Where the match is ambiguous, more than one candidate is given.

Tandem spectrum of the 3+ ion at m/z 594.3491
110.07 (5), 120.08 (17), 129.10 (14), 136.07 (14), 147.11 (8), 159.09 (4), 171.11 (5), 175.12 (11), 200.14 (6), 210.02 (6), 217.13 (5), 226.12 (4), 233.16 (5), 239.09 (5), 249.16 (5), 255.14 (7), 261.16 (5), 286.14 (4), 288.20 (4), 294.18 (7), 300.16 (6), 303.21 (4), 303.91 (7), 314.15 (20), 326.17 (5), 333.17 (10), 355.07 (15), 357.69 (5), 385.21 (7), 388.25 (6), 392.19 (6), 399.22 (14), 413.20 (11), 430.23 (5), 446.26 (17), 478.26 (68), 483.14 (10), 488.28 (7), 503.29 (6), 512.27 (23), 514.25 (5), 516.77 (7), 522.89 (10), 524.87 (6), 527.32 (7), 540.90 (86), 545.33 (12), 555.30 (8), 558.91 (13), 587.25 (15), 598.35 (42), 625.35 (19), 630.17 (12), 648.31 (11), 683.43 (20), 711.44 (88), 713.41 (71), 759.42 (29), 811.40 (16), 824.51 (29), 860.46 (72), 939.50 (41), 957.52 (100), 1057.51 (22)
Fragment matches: 147.11 (y1 +K), 333.17 (y3 +AD), 446.26 (y4 +I), 545.33 (y5 +V), 759.42 (y7 +DV), 860.46 (y8 +T), 957.52 (y9 +P), 713.41 (y13++), 200.14 (b2 +AK), 598.35 (b6), 711.44 (b7 +L), 824.51 (b8 +L), 129.10 (y1-H2O), 527.32 (y5-H2O), 939.50 (y9-H2O), 120.08 (b3-H2O++), 286.14 (internal GVE), 300.16 (internal IAD), 399.22 (internal GVEL), 413.20 (internal PTDV), 512.27 (internal PTDVV)
Peptide: AKGVELLLPTDVVIADK
Estimated confidence: 0.99
Mods: none
Formula: C81H141N19O25
Monoisotopic mass: 1780.0346 Da
Share of listed intensity explained: 55%
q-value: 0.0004
Neutral mass: 1780.025 Da
Residues whose order the peaks leave open: A1-K2, G3-V4, E5-L6, D11-V12, A15-D16

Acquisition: Species sampled: Polytomella sp. SAG 198.80. Sample details: strain: SAG 198.80; material: cells; medium: HAP medium with acetate (1 gC/L); time: exponential growth phase. Protease for the digest: trypsin. For these measurements the instrument was Q Exactive HF.